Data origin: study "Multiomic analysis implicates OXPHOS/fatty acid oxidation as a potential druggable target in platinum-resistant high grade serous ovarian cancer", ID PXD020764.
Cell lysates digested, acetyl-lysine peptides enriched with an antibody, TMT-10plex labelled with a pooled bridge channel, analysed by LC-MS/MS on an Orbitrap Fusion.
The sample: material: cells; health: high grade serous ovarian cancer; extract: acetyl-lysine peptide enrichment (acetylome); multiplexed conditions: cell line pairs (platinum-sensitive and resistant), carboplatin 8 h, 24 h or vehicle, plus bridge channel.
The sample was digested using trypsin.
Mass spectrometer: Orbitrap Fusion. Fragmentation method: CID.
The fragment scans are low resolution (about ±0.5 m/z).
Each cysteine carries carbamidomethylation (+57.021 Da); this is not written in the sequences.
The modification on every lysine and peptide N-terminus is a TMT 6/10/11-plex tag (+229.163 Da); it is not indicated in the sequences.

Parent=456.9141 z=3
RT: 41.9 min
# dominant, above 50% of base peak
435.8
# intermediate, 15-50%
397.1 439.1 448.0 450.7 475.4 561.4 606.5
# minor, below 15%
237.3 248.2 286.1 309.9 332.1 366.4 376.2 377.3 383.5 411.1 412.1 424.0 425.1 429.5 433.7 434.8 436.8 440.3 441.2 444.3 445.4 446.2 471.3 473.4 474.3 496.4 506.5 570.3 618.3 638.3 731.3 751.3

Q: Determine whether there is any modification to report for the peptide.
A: Yes (oxidation on M3).

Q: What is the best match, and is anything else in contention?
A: QLM(ox)LYYHR [99%]

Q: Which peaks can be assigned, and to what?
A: 475.4: y3; 638.3: y4; 751.3: y5; 376.2: y5++; 471.3: b2; 618.3: b3; 731.3: b4; 366.4: b4++; 448.0: b5++

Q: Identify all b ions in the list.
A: b2, b3, b4 and b5.